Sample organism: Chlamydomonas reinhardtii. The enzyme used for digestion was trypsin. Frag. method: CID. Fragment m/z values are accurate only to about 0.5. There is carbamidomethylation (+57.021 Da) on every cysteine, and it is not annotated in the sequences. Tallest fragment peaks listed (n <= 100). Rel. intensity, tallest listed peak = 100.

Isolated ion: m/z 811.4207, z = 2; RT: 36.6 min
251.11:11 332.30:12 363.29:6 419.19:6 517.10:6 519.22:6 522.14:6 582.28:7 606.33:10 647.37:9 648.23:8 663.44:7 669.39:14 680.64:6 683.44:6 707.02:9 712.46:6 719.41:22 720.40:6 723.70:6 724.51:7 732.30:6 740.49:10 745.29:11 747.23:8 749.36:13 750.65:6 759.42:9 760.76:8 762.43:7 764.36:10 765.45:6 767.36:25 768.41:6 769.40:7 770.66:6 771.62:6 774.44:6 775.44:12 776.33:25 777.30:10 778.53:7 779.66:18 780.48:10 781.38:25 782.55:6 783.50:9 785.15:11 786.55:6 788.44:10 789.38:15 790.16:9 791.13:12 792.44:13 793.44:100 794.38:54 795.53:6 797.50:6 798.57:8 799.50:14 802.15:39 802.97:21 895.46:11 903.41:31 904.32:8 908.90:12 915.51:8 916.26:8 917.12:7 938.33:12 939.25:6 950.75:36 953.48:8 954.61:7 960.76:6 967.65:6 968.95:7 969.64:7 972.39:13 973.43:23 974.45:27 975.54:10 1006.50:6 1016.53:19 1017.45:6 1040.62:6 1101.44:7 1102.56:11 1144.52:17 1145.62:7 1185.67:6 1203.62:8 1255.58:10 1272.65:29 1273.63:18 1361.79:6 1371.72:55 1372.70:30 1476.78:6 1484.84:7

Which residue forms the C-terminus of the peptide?
K (lysine).

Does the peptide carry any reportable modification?
No.

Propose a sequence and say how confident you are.
HLVQQLSFSYSANK
P(correct): 0.99
Next best: none in contention

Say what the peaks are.
419.19 [y4+], 582.28 [y5+], 669.39 [y6+], 903.41 [y8+], 1016.53 [y9+], 1144.52 [y10+], 1272.65 [y11+], 1371.72 [y12+], 1484.84 [y13+], 251.11 [b2+], 606.33 [b5+], 719.41 [b6+], 953.48 [b8+], 1040.62 [b9+], 1203.62 [b10+], 1361.79 [b12+], 1255.58 [y11-NH3+], 788.44 [b7-H2O+], 789.38 [b7-NH3+], 1185.67 [b10-H2O+], 332.30 [y3+ or b3-H2O+], 802.15 [parent-H2O++], 720.40 [b6+ 13C], 904.32 [y8+ 13C], 1017.45 [y9+ 13C], 1145.62 [y10+ 13C], 1372.70 [y12+ 13C]

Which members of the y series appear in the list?
y4, y5, y6, y8, y9, y10, y11, y12 and y13.

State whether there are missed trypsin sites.
None present.